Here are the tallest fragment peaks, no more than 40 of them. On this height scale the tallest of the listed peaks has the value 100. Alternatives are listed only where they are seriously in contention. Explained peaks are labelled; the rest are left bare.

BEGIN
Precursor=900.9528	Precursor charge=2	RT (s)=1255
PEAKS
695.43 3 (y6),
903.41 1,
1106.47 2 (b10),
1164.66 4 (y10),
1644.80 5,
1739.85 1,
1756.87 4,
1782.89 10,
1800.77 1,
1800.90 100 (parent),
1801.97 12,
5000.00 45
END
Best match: SFGTEDRPTDRPVPAR
Assignment confidence: possible
Other contenders: none
Precursor neutral mass: 1799.891 Da

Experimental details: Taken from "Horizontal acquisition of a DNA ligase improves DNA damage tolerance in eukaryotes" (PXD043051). Sample species: Adineta vaga. Conditions of this sample: material: whole animal soluble protein extract. Digestion protease: trypsin. The instrument in this experiment was timsTOF Pro.